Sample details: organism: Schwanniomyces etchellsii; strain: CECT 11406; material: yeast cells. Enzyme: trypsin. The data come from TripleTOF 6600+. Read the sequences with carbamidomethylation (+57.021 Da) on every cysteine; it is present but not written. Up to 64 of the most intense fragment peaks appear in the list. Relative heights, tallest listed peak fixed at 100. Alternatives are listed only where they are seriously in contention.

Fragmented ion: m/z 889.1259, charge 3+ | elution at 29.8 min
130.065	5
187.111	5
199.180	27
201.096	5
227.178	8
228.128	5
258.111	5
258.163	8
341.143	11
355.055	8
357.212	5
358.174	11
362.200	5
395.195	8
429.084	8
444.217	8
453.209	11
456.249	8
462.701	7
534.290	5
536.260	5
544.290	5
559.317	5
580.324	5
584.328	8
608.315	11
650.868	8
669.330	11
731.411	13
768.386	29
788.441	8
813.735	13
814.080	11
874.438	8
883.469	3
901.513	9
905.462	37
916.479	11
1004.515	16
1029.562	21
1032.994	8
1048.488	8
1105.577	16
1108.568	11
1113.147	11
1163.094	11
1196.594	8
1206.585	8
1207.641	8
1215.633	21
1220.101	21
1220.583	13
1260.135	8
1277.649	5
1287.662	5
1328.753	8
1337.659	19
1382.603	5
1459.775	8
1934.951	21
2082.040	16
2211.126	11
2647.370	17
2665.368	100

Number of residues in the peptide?
The peptide has 24 residues.

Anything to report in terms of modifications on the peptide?
The answer is no.

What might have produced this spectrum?
IINDKFGIQEGLMTTVHSFTASQK
Est. probability: 0.99

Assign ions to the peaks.
362.200 is y3, 534.290 is y5, 768.386 is y7, 905.462 is y8, 1004.515 is y9, 1105.577 is y10, 1337.659 is y12, 669.330 is y12 2+, 1934.951 is y18, 2082.040 is y19, 1163.094 is y21 2+, 1220.101 is y22 2+, 813.735 is y22 3+, 227.178 is b2, 456.249 is b4, 731.411 is b6, 788.441 is b7, 901.513 is b8, 1029.562 is b9, 1215.633 is b11, 608.315 is b11 2+, 1459.775 is b13, 1260.135 is b23 2+, 444.217 is y8-H2O 2+, 544.290 is y10-H2O 2+, 1032.994 is y19-NH3 2+, 1108.568 is b20-NH3 2+, 199.180 is a2, 2665.368 is p, 258.111 is int(QE), 358.174 is int(NDK)